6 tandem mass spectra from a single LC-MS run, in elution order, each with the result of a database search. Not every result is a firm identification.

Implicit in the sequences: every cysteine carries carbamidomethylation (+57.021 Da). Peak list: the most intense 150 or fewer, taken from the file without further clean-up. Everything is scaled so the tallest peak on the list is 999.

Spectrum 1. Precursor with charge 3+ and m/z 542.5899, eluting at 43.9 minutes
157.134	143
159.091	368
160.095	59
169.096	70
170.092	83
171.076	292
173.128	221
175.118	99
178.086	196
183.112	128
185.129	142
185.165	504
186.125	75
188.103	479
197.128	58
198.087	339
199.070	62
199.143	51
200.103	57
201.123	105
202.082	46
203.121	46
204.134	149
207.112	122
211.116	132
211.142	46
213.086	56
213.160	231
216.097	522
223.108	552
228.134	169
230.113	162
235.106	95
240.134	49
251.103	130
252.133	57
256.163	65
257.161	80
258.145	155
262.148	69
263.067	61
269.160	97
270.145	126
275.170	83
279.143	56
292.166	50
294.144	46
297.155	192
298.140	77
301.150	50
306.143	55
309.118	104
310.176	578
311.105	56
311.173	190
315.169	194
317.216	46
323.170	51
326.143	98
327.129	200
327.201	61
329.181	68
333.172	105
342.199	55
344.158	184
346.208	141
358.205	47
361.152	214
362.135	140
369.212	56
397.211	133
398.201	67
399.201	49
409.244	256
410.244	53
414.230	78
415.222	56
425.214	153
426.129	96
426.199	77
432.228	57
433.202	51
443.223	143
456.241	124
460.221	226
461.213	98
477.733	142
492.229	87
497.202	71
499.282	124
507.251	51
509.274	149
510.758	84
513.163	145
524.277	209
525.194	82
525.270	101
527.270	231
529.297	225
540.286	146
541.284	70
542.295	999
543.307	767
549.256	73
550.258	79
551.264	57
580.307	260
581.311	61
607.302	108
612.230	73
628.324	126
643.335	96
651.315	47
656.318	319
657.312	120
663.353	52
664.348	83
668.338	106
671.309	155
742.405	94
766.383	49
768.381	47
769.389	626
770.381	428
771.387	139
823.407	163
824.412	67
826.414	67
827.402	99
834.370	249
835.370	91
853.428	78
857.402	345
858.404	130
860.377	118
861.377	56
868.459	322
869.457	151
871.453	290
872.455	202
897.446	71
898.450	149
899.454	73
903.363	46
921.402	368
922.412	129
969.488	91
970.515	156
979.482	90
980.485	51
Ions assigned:
| m/z | ion |
|---|---|
| 159.091 | imm W |
| 656.318 | b6 |
| 580.307 | y5 |
| 527.270 | b5 |
| 823.407 | y7 |
| 258.145 | y2-NH3 |
| 509.274 | y4 |
| 346.208 | y3 |
| 211.116 | b2-NH3 |
| 628.324 | a6 |
| 456.241 | b4 |
| 499.282 | a5 |
| 860.377 | b8 |
| 275.170 | y2 |
| 257.161 | y2-H2O |
| 550.258 | y9^2 |
| 329.181 | y3-NH3 |
| 824.412 | y7 13C |
| 581.311 | y5 13C |
| 160.095 | imm W 13C |
| 861.377 | b8 13C |
| 766.383 | y6 |
Best hit: ARPMAEM[Oxidation]GWAYAQK (high)
Calculated monoisotopic mass: 1624.7490 Da
Precursor mass error: -0.7 ppm
Cleavages seen: 9 of 13
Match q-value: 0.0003
Further peaks fit a co-eluting peptide: YSYM[Oxidation]DVYK [z=2] - b2 251.103, y2 310.176, y3 409.244, y5 671.309, y6 834.370, y7 921.402

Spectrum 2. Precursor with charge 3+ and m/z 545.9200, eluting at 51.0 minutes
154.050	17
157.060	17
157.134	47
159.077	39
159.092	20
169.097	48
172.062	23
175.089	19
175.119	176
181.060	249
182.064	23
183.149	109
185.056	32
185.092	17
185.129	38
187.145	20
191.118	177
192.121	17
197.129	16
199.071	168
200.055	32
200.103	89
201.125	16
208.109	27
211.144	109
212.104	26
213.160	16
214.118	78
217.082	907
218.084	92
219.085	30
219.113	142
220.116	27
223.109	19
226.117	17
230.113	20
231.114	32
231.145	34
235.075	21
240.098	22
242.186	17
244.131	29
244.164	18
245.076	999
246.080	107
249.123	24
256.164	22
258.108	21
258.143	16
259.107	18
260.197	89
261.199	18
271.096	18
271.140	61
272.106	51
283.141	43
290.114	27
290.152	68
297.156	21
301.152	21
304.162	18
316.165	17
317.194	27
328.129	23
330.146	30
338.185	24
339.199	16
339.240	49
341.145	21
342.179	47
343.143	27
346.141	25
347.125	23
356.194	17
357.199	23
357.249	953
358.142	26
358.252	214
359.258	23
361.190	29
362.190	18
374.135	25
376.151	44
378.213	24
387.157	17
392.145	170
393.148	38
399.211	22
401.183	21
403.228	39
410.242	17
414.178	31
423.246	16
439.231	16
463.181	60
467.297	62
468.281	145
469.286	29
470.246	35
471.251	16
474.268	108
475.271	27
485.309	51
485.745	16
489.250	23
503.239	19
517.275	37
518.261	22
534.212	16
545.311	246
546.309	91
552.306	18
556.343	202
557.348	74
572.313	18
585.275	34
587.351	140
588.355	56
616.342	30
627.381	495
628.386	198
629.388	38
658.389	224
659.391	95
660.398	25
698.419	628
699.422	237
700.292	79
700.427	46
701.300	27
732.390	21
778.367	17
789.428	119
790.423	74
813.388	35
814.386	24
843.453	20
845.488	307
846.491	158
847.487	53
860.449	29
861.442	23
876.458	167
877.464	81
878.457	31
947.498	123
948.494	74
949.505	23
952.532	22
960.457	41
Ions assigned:
| m/z | ion |
|---|---|
| 175.119 | y1 |
| 157.134 | a2 |
| 960.457 | y8 |
| 185.129 | b2 |
| 470.246 | y4 |
| 813.388 | y7 |
| 585.275 | y5 |
| 814.386 | y7 13C |
| 399.211 | y3 |
| 401.183 | b4-H2O |
| 244.164 | a3 |
| 471.251 | y4 13C |
Best hit: IASM[Oxidation]EQFLDDASHR (high)
Calculated monoisotopic mass: 1634.7359 Da
Precursor mass error: +1.4 ppm
Cleavages seen: 7 of 13
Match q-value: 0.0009
Further peaks fit a co-eluting peptide: DEFAAAQPLK [z=2] - b2 245.076, y2 260.197, y3 357.249, b3 392.145, b4 463.181, y4 485.309, y5 556.343, y6 627.381, y7 698.419, y8 845.488

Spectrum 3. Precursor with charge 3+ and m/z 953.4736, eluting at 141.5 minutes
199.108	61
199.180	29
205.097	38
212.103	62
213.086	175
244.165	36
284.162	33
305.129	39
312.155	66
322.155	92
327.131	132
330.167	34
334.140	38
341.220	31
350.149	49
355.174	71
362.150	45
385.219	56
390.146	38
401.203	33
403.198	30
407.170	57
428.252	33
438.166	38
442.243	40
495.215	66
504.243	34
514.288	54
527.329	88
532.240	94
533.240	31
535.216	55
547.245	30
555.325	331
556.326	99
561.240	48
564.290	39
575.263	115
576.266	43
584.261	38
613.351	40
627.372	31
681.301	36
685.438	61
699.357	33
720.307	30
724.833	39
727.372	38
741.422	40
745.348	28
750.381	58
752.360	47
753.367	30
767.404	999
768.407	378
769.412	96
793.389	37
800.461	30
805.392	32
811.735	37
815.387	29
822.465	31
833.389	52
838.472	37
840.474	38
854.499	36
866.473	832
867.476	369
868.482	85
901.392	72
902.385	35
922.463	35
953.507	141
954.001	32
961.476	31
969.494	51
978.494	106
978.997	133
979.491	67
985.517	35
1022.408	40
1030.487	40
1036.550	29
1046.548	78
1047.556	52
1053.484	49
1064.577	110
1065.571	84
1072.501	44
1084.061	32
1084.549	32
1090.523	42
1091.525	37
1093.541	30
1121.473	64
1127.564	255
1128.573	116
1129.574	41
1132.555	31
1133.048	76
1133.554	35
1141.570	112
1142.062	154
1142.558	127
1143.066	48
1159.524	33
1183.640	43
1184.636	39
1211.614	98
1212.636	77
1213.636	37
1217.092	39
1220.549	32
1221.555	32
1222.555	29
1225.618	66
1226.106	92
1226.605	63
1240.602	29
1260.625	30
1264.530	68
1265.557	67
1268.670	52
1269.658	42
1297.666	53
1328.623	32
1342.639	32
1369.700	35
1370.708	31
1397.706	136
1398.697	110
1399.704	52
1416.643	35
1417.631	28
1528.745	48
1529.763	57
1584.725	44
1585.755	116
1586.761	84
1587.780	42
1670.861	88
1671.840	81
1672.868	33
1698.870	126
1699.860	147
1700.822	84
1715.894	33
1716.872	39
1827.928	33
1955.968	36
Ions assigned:
| m/z | ion |
|---|---|
| 1127.564 | y11 |
| 1128.573 | y11 13C |
| 1121.473 | b10 |
| 685.438 | y7 |
| 1297.666 | y13 |
| 561.240 | b10^2 |
| 1129.574 | y11 13C2 |
| 1022.408 | b9 |
| 564.290 | y11^2 |
| 724.833 | b13^2 |
| 1084.549 | y21-H2O^2 |
| 1221.555 | b11 13C |
| 1220.549 | b11 |
| 1328.623 | y25-H2O^2 |
| 1342.639 | b26^2 |
| 800.461 | y8 |
| 1222.555 | b11 13C2 |
Best hit: AIGM[Oxidation]M[Oxidation]HYDAVVLDLGLPDDDGVALLGR (high)
Calculated monoisotopic mass: 2857.3990 Da
Precursor mass error: -0.0 ppm
Cleavages seen: 9 of 26
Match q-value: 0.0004

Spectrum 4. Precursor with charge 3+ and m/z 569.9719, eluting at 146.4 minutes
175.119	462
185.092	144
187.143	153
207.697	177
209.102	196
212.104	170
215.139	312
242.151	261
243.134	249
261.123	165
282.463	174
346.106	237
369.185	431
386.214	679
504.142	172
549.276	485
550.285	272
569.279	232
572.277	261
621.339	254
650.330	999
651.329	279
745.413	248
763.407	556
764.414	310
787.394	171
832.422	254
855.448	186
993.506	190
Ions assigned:
| m/z | ion |
|---|---|
| 650.330 | y5 |
| 386.214 | y3 |
| 763.407 | y6 |
| 549.276 | y4 |
| 175.119 | y1 |
| 369.185 | y3-NH3 |
| 215.139 | internal LT |
| 764.414 | y6 13C |
| 651.329 | y5 13C |
| 550.285 | y4 13C |
| 572.277 | b5-H2O |
| 832.422 | b7 |
| 243.134 | internal LE |
| 346.106 | b3-H2O |
| 212.104 | internal PN |
| 261.123 | internal YP |
| 187.143 | internal LT-CO |
Best hit: ESM[Oxidation]LLELLLTYPNR (high)
Calculated monoisotopic mass: 1706.8913 Da
Precursor mass error: +1.5 ppm
Cleavages seen: 6 of 13
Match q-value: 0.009

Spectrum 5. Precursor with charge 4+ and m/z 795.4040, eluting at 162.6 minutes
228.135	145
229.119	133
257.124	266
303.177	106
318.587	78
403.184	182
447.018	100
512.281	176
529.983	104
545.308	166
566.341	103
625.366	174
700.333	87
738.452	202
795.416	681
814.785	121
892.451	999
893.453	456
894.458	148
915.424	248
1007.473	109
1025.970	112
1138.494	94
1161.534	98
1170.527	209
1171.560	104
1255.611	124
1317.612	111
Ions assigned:
| m/z | ion |
|---|---|
| 892.451 | y8 |
| 893.453 | y8 13C |
| 257.124 | b3 |
| 1170.527 | y10 |
| 738.452 | b8 |
| 512.281 | b6 |
| 625.366 | b7 |
| 545.308 | y5 |
| 894.458 | y8 13C2 |
| 228.135 | internal VQ |
| 229.119 | internal VE |
| 1007.473 | y9 |
| 303.177 | y3 |
Best hit: AGQIAALIVEPLVQGAAGMAM[Oxidation]YDPSYLEGAR (low); else AGQIAALIVEPLVQGAAGM[Oxidation]AMYDPSYLEGAR (low)
The peaks do not settle the modification site.

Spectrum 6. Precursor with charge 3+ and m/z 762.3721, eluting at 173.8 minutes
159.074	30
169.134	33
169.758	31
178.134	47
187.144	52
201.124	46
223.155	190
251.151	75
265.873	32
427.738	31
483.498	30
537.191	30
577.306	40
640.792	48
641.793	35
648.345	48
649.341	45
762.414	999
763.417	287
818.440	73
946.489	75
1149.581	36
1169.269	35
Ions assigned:
| m/z | ion |
|---|---|
| 946.489 | y9 |
| 818.440 | y8 |
| 648.345 | y6 |
| 577.306 | y5 |
Best hit: YDMCGAASVLGTIQAVAEMGLK (low)

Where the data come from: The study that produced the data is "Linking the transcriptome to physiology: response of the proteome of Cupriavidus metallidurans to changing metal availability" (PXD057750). Sample origin: Cupriavidus metallidurans CH34. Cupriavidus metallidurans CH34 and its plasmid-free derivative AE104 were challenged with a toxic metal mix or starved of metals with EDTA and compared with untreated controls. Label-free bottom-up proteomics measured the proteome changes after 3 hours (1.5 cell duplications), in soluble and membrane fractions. Conditions of this sample: medium: Tris-buffered mineral salt medium with sodium gluconate. Digestion protease: trypsin. MS/MS on Orbitrap Exploris 480, fragmentation by HCD.